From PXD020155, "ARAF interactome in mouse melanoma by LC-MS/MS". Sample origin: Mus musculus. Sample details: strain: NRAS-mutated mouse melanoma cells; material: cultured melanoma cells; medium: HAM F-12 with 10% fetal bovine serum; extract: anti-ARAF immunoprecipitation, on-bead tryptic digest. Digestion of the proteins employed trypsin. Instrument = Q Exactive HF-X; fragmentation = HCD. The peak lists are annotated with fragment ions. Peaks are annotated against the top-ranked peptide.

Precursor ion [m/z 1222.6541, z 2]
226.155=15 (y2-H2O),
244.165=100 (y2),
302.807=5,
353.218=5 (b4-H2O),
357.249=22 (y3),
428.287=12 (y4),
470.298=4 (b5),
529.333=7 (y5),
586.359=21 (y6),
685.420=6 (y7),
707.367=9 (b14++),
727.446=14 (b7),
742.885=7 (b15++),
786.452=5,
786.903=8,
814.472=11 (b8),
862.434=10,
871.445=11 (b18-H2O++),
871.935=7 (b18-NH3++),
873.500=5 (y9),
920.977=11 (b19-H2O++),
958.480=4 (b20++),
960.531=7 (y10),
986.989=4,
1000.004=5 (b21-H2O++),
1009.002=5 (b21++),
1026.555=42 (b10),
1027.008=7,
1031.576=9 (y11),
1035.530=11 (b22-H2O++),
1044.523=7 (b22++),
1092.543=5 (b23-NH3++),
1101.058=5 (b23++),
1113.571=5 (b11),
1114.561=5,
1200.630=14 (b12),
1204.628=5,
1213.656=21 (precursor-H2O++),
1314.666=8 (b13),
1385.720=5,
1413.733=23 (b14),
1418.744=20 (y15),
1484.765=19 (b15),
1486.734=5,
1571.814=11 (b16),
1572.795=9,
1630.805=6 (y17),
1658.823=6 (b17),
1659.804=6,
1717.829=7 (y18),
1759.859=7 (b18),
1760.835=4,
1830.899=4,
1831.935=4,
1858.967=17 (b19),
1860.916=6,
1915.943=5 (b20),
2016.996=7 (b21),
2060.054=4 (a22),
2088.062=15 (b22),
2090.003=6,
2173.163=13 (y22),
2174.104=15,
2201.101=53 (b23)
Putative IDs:
1) GLTVVTRSPDSSNVASSTVGTALPK | near certain
Modified residues: none
Elemental formula: C103H178N30O38
Theoretical neutral mass: 2443.2918 Da
Error: +0.7 ppm
Bond coverage: 18 of 24
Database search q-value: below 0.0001
Precursor neutral mass: 2443.294 Da
Residues whose order the peaks leave open: G1-T3, T6-R7, P9-D10, P24-K25